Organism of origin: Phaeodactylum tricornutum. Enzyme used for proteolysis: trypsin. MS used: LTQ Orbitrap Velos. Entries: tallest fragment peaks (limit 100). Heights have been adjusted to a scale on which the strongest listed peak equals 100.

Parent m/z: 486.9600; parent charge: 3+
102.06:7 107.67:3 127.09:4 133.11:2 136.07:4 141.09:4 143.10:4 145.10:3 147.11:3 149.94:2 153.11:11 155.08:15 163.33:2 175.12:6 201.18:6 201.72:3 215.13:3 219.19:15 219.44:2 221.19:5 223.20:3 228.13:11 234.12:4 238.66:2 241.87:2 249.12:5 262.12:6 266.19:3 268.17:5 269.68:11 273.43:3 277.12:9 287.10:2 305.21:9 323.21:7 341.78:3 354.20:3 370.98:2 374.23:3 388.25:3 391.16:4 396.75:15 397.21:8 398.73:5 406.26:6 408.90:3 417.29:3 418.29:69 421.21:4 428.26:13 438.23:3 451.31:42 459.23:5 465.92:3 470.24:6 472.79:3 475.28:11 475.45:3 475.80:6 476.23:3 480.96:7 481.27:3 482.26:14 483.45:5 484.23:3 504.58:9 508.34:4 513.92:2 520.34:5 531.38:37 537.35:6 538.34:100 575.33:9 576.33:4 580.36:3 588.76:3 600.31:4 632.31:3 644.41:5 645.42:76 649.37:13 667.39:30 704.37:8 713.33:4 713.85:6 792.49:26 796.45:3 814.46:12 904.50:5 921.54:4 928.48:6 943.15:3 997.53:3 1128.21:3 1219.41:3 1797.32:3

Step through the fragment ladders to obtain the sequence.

Taking the precursor at m/z 486.9600 with its charge of 3+, we get a neutral mass of 1457.858 Da.

y ladder as read from the C-terminus, with water plus a proton (19.018) as the base:
y1 451.31: +432.29 = K(+304.21)
y2 538.34: +87.03 = S
y3 667.39: +129.05 = perhaps E
y4 814.46: +147.07 = F
y5 928.48: +114.02 = N
From the last y ion to the whole peptide (MH+): 530.39 = perhaps L/I + L/I, after taking off the terminal +304.21

The b ions, taken from the N-terminus, build up from a proton (1.007):
b1 418.29: +417.28 = L/I with the terminal +304.21
b2 531.38: +113.09 = L/I
b3 645.42: +114.04 = N
b4 792.49: +147.07 = F
b5 921.54: +129.05 = perhaps E
Beyond the last b ion, up to the whole peptide (MH+, less water): 519.31 = a gap that could be K(+304.21) + S

Reading, N- to C-terminus: (+304.21)-LLNF[129.05 Da]SK(+304.21) (unresolved stretches are given as masses). Leu and Ile weigh the same, so both are written L.

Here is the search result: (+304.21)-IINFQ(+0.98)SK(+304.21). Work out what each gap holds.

Gap 129.05 -> Q(+0.98) (129.043)
The peptide's calculated mass is 1457.870 Da.

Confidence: high
What each peak is: 228.13 [internal IN] | 249.12 [internal FQ(+0.98)-CO] | 269.68 [y2^2+] | 277.12 [internal FQ(+0.98)] | 305.21 [intact tag] | 398.73 [y4-H2O^2+] | 418.29 [b1] | 451.31 [y1] | 480.96 [precursor-H2O^3+] | 520.34 [y2-H2O] | 531.38 [b2] | 538.34 [y2] | 645.42 [b3] | 649.37 [y3-H2O] | 667.39 [y3] | 792.49 [b4] | 796.45 [y4-H2O] | 814.46 [y4] | 904.50 [b5-NH3] | 921.54 [b5] | 928.48 [y5]